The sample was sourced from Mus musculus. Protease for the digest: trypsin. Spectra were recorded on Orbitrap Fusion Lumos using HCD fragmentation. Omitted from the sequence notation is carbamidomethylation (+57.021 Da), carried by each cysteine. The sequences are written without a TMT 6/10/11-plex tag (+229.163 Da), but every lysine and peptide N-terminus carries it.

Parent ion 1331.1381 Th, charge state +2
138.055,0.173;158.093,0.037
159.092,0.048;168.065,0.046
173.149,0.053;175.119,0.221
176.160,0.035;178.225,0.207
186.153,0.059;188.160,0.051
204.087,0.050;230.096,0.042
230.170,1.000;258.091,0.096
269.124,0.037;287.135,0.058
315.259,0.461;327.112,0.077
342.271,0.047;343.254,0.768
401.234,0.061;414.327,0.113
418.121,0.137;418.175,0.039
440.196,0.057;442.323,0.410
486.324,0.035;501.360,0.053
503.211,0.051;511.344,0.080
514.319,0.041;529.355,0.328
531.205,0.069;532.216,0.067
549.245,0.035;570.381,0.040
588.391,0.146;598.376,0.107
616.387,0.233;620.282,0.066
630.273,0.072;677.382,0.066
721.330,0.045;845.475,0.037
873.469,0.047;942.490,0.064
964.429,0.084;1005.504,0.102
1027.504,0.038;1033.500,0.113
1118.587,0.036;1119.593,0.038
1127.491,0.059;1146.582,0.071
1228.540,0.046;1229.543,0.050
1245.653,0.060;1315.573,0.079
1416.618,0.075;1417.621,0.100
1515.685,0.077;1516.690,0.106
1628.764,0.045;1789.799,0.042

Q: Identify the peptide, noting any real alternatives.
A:
1. LVSSPCCIVTSTYGWTANMER 0.99

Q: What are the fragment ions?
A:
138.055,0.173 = none;158.093,0.037 = y1-NH3
159.092,0.048 = imm. W;168.065,0.046 = none
173.149,0.053 = none;175.119,0.221 = y1
176.160,0.035 = none;178.225,0.207 = none
186.153,0.059 = none;188.160,0.051 = none
204.087,0.050 = none;230.096,0.042 = int(PC-CO)
230.170,1.000 = intact tag;258.091,0.096 = int(PC)
269.124,0.037 = none;287.135,0.058 = y2-NH3
315.259,0.461 = a1;327.112,0.077 = none
342.271,0.047 = none;343.254,0.768 = b1
401.234,0.061 = none;414.327,0.113 = a2
418.121,0.137 = int(PCC);418.175,0.039 = y3-NH3
440.196,0.057 = none;442.323,0.410 = b2
486.324,0.035 = none;501.360,0.053 = a3
503.211,0.051 = none;511.344,0.080 = b3-H2O
514.319,0.041 = none;529.355,0.328 = b3
531.205,0.069 = int(PCCI);532.216,0.067 = y4-NH3
549.245,0.035 = y4;570.381,0.040 = none
588.391,0.146 = a4;598.376,0.107 = b4-H2O
616.387,0.233 = b4;620.282,0.066 = y5
630.273,0.072 = int(PCCIV);677.382,0.066 = none
721.330,0.045 = y6;845.475,0.037 = a6
873.469,0.047 = b6;942.490,0.064 = none
964.429,0.084 = y8;1005.504,0.102 = a7
1027.504,0.038 = none;1033.500,0.113 = b7
1118.587,0.036 = a8;1119.593,0.038 = a8 iso1
1127.491,0.059 = y9;1146.582,0.071 = b8
1228.540,0.046 = y10;1229.543,0.050 = y10 iso1
1245.653,0.060 = b9;1315.573,0.079 = y11
1416.618,0.075 = y12;1417.621,0.100 = y12 iso1
1515.685,0.077 = y13;1516.690,0.106 = y13 iso1
1628.764,0.045 = y14;1789.799,0.042 = none

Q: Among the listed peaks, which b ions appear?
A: b1, b2, b3, b4, b6, b7, b8 and b9.

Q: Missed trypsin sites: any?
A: It has none.